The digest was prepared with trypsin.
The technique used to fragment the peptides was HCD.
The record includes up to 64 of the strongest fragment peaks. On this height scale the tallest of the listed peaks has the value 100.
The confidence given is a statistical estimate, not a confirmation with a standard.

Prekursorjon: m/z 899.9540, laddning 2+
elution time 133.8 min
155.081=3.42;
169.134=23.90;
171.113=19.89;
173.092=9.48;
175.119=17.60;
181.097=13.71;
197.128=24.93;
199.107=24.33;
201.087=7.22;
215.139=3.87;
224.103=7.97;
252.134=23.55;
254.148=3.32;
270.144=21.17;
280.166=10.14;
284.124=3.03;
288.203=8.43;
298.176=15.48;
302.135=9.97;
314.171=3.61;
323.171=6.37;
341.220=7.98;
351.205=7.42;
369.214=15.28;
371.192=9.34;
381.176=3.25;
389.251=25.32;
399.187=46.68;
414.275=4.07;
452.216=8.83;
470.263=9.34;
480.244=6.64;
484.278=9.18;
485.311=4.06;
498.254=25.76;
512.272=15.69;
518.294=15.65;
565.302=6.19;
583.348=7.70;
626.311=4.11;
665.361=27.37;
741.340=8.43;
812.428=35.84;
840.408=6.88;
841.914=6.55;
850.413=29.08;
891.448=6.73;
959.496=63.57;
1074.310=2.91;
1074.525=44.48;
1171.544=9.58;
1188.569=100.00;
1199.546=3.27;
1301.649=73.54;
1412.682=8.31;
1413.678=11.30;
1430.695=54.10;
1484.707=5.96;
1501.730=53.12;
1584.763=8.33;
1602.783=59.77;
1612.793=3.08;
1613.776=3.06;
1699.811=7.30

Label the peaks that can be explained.
175.119 y1 +R | 288.203 y2 +I | 389.251 y3 +T | 518.294 y4 +E | 665.361 y5 +F | 812.428 y6 +F | 959.496 y7 +F | 1074.525 y8 +D | 1188.569 y9 +N | 1301.649 y10 +L | 1430.695 y11 +E | 1501.730 y12 +A | 1602.783 y13 +T | 850.413 y14++ +P | 197.128 b2 +VP | 298.176 b3 +T | 369.214 b4 +A | 498.254 b5 +E | 840.408 b8 +LND | 1171.544 y9-NH3 | 1412.682 y11-H2O | 1413.678 y11-NH3 | 1484.707 y12-NH3 | 1584.763 y13-H2O | 841.914 y14-NH3++ | 280.166 b3-H2O | 351.205 b4-H2O | 169.134 a2 | 341.220 a4 | 470.263 a5 | 891.448 precursor-NH3++ | 155.081 TA-H2O internal | 171.113 PT-CO internal | 173.092 TA internal | 181.097 PT-H2O internal | 199.107 PT internal | 201.087 AE internal | 215.139 TI internal | 252.134 PTA-H2O internal | 270.144 PTA internal | 284.124 TAE-H2O internal | 302.135 TAE internal | 314.171 AEL internal | 399.187 PTAE internal | 512.272 PTAEL internal | 626.311 PTAELN internal

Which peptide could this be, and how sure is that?
* VPTAELNDFFFETIR	near certain

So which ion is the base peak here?
m/z 1188.569 is y9: the last 9 residues (NDFFFETIR), charge 1+.

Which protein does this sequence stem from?
GTPase Der (der, A0A1Z3N8K0, Bdellovibrio bacteriovorus), residues 360 to 374.

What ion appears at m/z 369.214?
m/z 369.214 is identified as b4, representing the first 4 residues (VPTA), charge 1+.